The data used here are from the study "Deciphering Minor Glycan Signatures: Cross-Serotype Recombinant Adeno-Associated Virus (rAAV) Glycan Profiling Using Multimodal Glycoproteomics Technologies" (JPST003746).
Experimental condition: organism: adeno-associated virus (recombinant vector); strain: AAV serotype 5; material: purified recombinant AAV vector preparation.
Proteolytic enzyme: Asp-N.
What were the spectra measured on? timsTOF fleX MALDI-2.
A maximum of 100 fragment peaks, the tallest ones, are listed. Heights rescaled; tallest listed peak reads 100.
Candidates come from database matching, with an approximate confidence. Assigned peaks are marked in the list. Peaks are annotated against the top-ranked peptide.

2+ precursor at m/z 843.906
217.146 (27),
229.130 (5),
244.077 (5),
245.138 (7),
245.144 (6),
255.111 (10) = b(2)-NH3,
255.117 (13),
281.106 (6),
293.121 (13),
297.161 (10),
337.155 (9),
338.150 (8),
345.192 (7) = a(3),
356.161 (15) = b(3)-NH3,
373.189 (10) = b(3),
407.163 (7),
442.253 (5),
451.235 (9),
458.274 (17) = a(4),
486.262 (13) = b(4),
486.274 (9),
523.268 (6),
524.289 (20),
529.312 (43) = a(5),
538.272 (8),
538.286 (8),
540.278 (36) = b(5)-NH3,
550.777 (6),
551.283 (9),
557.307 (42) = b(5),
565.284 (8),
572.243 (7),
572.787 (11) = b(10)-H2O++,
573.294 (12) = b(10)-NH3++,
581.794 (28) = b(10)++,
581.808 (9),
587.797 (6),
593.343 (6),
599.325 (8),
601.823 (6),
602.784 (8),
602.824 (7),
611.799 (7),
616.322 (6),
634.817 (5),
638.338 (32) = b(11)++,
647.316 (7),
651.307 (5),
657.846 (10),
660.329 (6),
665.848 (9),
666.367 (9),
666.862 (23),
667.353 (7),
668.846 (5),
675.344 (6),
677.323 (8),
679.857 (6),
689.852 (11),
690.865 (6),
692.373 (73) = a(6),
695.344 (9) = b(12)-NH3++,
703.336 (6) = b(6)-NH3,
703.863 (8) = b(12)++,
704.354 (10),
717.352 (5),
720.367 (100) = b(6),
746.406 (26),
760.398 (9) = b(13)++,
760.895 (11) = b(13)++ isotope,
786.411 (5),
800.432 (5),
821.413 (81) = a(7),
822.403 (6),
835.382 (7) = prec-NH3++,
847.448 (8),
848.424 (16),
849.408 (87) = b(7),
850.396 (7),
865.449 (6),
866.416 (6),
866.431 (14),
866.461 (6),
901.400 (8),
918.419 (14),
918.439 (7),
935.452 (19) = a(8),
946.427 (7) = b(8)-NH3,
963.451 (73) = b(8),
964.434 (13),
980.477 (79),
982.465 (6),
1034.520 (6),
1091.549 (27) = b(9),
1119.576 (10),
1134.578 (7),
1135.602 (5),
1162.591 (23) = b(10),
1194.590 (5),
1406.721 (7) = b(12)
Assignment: DRTIAYENKALMLC[+45.9877]
Estimated probability: 0.90
Measured neutral mass: 1685.797 Da